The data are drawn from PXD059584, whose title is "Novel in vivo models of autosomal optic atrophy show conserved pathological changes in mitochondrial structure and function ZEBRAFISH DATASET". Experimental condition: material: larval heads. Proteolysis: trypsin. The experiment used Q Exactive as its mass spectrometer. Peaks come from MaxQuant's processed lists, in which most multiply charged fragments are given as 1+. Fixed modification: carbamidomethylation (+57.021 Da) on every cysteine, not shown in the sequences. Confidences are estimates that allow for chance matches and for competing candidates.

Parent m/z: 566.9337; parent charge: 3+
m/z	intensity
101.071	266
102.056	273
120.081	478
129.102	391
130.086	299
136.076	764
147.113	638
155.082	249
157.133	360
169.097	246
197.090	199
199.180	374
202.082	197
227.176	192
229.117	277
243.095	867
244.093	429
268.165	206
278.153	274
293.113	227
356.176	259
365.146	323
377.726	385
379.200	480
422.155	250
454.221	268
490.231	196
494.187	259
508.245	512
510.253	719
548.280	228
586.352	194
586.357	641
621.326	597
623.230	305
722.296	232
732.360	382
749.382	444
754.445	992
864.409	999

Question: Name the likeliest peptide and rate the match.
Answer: NSYEEVLDQLETMK (99%)

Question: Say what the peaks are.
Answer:
101.07  immonium Q
102.06  immonium E
129.10  y1-18
130.09  y1-17
136.08  immonium Y
147.11  y1
202.08  b2
229.12  internal-EV
244.09  internal-DQ
278.15  y2
293.11  internal-YE
365.15  b3
379.20  y3
422.16  internal-YEE
490.23  y4-18
494.19  b4
508.25  y4
621.33  y5
623.23  b5
722.30  b6
732.36  y6-17
749.38  y6
864.41  y7